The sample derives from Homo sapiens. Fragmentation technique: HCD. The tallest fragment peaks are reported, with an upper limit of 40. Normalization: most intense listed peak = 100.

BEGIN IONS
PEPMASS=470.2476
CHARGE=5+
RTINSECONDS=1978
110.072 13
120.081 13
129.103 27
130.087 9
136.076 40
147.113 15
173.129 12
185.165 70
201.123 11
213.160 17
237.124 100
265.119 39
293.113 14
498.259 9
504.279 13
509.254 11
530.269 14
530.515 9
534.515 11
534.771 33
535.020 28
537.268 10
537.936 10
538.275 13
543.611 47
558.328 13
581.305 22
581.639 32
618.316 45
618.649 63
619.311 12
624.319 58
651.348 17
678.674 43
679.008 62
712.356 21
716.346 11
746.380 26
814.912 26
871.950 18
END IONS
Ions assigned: y1+ at 147.113; y5+ at 504.279; y6+ at 651.348; y13++ at 746.380; y14++ at 814.912; y14+++ at 543.611; y15+++ at 581.305; y16+++ at 624.319; y17+++ at 678.674; y18+++ at 712.356; b2+ at 213.160; y1-H2O+ at 129.103; y1-NH3+ at 130.087; y2-NH3+ at 201.123; a2+ at 185.165; int. TY-CO at 237.124; int. TY at 265.119; int. YE at 293.113; immonium H at 110.072; immonium F at 120.081; immonium Y at 136.076; y15+++ iso1 at 581.639; y17+++ iso1 at 679.008
Proposed sequence: LVTYELHSRPEQDKFSQAAK [probable, 90%]
Formula: C104H163N29O33 | Precursor error: +2.0 ppm | Explained intensity: 70% | Bonds covered: 9 of 19 | Protein: Dynactin subunit 2 (DCTN2, Q13561) | Location: 204-223 | Observed mass: 2346.202 Da